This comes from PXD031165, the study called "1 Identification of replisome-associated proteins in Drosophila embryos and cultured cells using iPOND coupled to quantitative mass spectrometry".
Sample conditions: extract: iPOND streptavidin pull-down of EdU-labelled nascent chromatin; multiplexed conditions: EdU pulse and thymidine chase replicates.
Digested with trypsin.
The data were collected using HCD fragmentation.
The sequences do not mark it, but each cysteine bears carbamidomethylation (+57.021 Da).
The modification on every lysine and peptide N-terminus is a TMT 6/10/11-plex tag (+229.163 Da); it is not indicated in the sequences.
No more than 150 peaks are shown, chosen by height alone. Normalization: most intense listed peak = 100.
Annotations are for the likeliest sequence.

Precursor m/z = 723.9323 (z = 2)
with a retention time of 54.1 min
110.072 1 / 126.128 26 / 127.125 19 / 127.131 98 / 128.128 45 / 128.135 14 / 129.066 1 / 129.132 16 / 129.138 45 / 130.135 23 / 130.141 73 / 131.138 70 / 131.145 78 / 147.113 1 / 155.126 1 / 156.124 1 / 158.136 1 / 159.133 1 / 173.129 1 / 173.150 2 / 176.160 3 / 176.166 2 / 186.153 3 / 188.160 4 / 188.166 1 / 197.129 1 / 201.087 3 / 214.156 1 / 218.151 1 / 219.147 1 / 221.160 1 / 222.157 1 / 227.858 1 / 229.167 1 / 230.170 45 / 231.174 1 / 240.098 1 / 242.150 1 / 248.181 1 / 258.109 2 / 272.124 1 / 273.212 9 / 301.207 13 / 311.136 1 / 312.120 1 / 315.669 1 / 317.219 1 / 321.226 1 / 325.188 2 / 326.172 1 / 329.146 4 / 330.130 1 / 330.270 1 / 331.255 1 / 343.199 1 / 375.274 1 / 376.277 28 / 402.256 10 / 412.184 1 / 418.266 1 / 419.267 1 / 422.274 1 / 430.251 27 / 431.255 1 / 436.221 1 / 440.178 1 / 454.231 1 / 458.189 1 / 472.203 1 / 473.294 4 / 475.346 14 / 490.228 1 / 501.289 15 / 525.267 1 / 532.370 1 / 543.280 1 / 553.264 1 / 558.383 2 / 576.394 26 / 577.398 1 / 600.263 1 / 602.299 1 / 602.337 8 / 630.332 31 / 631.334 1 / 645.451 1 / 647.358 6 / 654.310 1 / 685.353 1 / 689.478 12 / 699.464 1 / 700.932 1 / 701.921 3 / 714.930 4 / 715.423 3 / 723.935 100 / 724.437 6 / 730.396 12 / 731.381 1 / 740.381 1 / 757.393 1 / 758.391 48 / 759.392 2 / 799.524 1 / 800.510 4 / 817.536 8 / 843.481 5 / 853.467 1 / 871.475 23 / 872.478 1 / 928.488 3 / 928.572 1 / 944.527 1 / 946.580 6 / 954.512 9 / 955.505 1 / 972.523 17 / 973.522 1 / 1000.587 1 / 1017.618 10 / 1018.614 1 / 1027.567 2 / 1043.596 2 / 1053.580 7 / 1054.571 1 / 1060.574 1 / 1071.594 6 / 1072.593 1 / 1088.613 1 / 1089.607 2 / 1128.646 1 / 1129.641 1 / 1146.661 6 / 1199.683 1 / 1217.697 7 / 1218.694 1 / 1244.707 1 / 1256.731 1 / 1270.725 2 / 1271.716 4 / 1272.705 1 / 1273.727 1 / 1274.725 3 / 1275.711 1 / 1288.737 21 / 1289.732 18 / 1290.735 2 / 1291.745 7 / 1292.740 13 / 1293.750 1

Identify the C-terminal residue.
K = lysine.

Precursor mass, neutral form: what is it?
1445.850 Da, calculated as (m/z − 1.00728) × 2.

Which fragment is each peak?
- 376.277: y1
- 475.346: y2
- 576.394: y3
- 689.478: y4
- 817.536: y5
- 946.580: y6
- 1017.618: y7
- 1146.661: y8
- 301.207: b1
- 430.251: b2
- 501.289: b3
- 630.332: b4
- 758.391: b5
- 871.475: b6
- 972.523: b7
- 1071.594: b8
- 558.383: y3-H2O
- 799.524: y5-H2O
- 800.510: y5-NH3
- 928.572: y6-H2O
- 1000.587: y7-NH3
- 1128.646: y8-H2O
- 740.381: b5-H2O
- 853.467: b6-H2O
- 954.512: b7-H2O
- 1053.580: b8-H2O
- 273.212: a1
- 402.256: a2
- 473.294: a3
- 602.337: a4
- 730.396: a5
- 843.481: a6
- 944.527: a7
- 1043.596: a8
- 714.930: p-H2O++
- 723.935: p++
- 201.087: int EA
- 214.156: int QI-CO
- 240.098: int EQ-H2O
- 242.150: int QI
- 258.109: int EQ
- 311.136: int AEQ-H2O
- 312.120: int EAE-H2O
- 325.188: int QIT-H2O
- 329.146: int AEQ
- 330.130: int EAE
- 343.199: int QIT
- 458.189: int EAEQ
- 230.170: whole tag
- 126.128: reporter ion
- 127.125: reporter ion
- 127.131: reporter ion
- 128.128: reporter ion
- 128.135: reporter ion
- 129.132: reporter ion
- 129.138: reporter ion
- 130.135: reporter ion
- 130.141: reporter ion
- 131.138: reporter ion
- 131.145: reporter ion
- 231.174: whole tag M+1
- 431.255: b2 M+1
- 577.398: y3 M+1
- 631.334: b4 M+1
- 724.437: p++ M+1
- 759.392: b5 M+1
- 872.478: b6 M+1
- 973.522: b7 M+1
- 1018.614: y7 M+1
- 1072.593: b8 M+1
- 1129.641: y8-H2O M+1

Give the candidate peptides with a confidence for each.
1. AEAEQITVK - 0.99